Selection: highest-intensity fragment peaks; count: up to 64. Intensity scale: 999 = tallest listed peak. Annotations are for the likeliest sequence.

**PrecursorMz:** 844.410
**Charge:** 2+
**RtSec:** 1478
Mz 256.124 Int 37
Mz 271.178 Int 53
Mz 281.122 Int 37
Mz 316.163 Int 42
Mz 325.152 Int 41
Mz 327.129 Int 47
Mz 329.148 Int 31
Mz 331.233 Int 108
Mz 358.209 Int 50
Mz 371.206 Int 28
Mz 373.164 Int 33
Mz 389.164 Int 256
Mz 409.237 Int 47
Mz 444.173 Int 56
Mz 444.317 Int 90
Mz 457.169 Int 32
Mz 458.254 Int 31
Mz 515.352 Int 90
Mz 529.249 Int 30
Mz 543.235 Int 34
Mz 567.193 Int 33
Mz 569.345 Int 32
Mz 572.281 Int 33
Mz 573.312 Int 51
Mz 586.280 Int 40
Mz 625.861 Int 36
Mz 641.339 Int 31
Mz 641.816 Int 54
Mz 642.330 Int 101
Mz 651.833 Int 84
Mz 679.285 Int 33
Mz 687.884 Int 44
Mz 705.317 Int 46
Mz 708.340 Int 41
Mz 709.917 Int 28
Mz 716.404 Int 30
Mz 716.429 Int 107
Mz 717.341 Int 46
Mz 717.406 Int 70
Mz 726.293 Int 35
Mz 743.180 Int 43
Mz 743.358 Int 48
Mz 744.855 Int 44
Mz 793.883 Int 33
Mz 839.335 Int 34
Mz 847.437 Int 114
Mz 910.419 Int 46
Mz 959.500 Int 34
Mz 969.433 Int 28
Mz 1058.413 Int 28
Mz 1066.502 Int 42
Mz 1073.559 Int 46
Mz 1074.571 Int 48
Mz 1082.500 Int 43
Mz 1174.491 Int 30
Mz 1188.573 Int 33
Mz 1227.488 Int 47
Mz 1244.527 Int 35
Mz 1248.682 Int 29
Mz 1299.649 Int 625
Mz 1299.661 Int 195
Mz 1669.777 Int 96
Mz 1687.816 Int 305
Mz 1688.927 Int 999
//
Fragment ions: y3+ +LAK 331.233, y4+ +I 444.317, y5+ +A 515.352, y7+ +SN 716.429, y10+ +DNQ 1073.559, y12+ +PE 1299.649, y14++ +AN(+0.98) 743.358, y15++ +T 793.883, b4+ 389.164, y12-NH3++ 641.816, b3-H2O+ 256.124, b12-NH3+ 1227.488, precursor+ 1687.816, y10+ isotope 1074.571
Proposed peptide: TTAN(+0.98)PEDNQSNAILAK
Confidence: 0.98
Molecular formula: C69H114N20O29
Bond coverage: 8 of 15
From protein: TonB-dependent outer membrane channel HutA (hutA, A0A0H3CA06)
Location: 244-259
Observed mass: 1686.805 Da

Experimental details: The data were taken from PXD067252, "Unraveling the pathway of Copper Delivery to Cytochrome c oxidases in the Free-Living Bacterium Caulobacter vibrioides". Species of origin: Caulobacter vibrioides NA1000. Sample conditions: strain: NA1000; material: whole cells. Proteins were cut into peptides with trypsin. Acquisition instrument: timsTOF Pro.